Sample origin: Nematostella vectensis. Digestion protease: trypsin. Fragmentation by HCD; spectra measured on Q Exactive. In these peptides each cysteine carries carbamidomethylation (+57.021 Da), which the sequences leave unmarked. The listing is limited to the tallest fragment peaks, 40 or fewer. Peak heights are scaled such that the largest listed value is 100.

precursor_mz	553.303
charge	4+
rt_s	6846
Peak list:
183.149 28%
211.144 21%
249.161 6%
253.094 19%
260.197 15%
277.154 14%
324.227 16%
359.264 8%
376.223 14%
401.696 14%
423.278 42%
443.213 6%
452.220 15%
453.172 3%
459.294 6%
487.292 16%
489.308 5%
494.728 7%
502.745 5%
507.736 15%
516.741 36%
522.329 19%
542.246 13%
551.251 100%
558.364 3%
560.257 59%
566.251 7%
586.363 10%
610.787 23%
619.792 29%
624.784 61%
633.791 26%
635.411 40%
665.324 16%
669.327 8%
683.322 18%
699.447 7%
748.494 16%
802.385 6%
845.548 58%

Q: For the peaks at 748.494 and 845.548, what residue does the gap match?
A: The spacing of 97.054 matches proline (P), whose residue mass is 97.053.

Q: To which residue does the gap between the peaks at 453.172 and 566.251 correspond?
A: Delta = 113.079; match: leucine or isoleucine (L/I) (residue mass 113.084).

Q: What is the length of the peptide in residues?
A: 19 amino acid residues.

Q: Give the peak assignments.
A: 183.149 internal-PI-28 | 211.144 internal-PI | 249.161 internal-LY-28 | 253.094 b2 | 260.197 y2 | 277.154 internal-LY | 324.227 internal-PIL | 359.264 y3 | 376.223 internal-LYV | 401.696 b7^2+ | 423.278 y7^2+ | 443.213 b8-18^2+ | 452.220 b8^2+ | 453.172 b4 | 487.292 internal-PILY | 489.308 internal-ILYV | 507.736 b9-18^2+ | 516.741 b9^2+ | 522.329 y4 | 551.251 b10-18^2+ | 560.257 b10^2+ | 566.251 b5 | 586.363 internal-PILYV | 624.784 b11-18^2+ | 633.791 b11^2+ | 635.411 y5 | 665.324 b6 | 683.322 b12^2+ | 699.447 internal-PILYVL | 748.494 y6 | 802.385 b7 | 845.548 y7

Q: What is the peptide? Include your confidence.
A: HDAEIVHTESFVPILYVLK 99%